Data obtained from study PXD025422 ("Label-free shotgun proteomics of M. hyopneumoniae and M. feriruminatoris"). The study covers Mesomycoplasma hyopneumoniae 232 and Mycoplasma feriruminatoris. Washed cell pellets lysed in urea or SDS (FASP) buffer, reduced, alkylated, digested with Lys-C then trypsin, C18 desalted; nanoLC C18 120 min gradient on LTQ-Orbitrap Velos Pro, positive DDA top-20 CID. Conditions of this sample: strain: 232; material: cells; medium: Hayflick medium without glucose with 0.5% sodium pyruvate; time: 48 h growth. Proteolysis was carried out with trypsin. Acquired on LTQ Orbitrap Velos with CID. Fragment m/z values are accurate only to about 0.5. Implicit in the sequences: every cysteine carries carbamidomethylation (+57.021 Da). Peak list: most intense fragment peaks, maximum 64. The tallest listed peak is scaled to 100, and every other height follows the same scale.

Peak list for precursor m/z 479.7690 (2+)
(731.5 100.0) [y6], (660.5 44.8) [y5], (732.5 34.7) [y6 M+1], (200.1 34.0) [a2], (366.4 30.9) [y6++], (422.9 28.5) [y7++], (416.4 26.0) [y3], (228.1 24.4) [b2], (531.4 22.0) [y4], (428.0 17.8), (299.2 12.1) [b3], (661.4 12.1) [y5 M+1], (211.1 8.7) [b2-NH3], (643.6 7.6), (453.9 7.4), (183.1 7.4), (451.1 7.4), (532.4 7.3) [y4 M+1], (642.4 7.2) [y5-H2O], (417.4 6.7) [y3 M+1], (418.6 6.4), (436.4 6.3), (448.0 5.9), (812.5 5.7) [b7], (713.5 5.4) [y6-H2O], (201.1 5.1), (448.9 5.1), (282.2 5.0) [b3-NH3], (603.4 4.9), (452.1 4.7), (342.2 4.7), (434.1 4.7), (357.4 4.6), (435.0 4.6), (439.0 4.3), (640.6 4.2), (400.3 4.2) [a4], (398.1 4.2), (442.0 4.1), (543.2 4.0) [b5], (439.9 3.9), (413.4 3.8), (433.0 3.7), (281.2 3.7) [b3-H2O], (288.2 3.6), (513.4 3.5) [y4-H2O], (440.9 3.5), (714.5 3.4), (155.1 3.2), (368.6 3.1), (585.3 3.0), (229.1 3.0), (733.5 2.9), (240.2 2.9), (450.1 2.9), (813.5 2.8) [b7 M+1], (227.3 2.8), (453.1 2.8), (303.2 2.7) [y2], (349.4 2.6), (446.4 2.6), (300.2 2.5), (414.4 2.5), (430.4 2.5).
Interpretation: NLAEDLRK [0.99]
Calculated mass: 957.5243 Da
Bonds covered: 7 of 7
Neutral mass: 957.523 Da